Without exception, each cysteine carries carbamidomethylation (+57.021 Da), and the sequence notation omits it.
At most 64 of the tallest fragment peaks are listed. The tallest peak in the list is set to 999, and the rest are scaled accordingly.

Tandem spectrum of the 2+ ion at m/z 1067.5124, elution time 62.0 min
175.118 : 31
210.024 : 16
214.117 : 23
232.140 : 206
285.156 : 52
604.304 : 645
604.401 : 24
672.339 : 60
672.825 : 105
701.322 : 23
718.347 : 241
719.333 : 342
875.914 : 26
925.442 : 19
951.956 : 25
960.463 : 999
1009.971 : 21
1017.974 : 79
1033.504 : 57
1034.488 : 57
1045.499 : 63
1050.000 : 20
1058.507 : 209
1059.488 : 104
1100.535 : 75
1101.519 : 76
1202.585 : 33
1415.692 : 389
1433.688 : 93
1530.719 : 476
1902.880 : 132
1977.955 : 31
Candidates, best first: {"VNAVGYGESRPVADN[Deamidated]ATAEGR": "98%"}
Modifications: deamidation on N15; Calculated mass: 2133.0087 Da; Share of listed intensity explained: 61%; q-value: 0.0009; Protein's organism: Pseudomonas aeruginosa; Order not fixed by the main ion series: G5-Y6, G7-E8, S9-R10, P11-D14, A16-E19
Peak assignments:
| m/z | ion |
|---|---|
| 604.304 | b6 |
| 1530.719 | b15 |
| 1415.692 | b14 |
| 719.333 | y7 |
| 1058.507 | precursor-18^2+ |
| 232.140 | y2 |
| 1902.880 | b19 |
| 672.825 | y13^2+ |
| 1017.974 | y20^2+ |
| 1101.519 | y11 |
| 1033.504 | b10 |
| 285.156 | b3 |
| 175.118 | y1 |
| 875.914 | y17^2+ |
| 951.956 | b19^2+ |
| 701.322 | y7-18 |
| 214.117 | b2 |
| 925.442 | y18^2+ |

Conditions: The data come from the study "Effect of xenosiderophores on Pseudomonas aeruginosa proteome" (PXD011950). organism=Pseudomonas aeruginosa PAO1. Sample conditions: strain: PAO1; material: cell lysate; medium: iron-starvation medium. Protein cleavage by trypsin. MS/MS acquired on Q Exactive.